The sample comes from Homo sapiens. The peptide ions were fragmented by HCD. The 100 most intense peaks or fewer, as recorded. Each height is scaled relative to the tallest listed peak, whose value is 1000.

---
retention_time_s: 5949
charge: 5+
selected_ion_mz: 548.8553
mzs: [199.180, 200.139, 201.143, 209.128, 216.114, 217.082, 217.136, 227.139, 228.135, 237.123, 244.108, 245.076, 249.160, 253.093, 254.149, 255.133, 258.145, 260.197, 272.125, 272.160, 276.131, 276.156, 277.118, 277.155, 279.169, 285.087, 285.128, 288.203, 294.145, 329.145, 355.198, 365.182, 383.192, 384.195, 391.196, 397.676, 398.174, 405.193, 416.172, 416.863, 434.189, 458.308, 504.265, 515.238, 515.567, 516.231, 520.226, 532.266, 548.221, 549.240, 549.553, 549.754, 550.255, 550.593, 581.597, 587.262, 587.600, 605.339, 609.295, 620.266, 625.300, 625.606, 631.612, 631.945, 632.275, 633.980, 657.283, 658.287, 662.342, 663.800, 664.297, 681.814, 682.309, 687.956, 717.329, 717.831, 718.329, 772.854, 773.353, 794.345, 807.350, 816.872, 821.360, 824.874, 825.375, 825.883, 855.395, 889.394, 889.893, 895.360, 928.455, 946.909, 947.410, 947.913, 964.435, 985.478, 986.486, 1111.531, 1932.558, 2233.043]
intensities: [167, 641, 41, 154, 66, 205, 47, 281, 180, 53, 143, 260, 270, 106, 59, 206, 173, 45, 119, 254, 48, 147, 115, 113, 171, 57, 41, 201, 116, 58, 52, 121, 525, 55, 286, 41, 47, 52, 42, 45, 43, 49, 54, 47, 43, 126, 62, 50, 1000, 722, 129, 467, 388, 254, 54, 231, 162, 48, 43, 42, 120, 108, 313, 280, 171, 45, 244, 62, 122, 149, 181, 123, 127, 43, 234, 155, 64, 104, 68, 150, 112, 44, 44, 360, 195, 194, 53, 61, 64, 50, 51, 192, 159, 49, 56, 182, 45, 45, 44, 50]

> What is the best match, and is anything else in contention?
NIYLTGWDESQANHFAVHHDEEK, almost certain, 99%

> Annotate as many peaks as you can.
276.156 y2; 405.193 y3; 520.226 y4; 657.283 y5; 329.145 y5++; 794.345 y6; 397.676 y6++; 964.435 y8; 1111.531 y9; 416.863 y10+++; 681.814 y11++; 717.329 y12++; 824.874 y14++; 889.394 y15++; 946.909 y16++; 631.612 y16+++; 228.135 b2; 391.196 b3; 605.339 b5; 662.342 b6; 258.145 y2-H2O; 772.854 y13-NH3++; 200.139 a2; 254.149 int. LTG-H2O; 272.160 int. LTG; 201.143 a2 M+1; 631.945 y16+++ M+1; 632.275 y16+++ M+2; 658.287 y5 M+1; 717.831 y12++ M+1; 718.329 y12++ M+2; 773.353 y13-NH3++ M+1; 825.375 y14++ M+1; 825.883 y14++ M+2; 889.893 y15++ M+1; 947.410 y16++ M+1; 947.913 y16++ M+2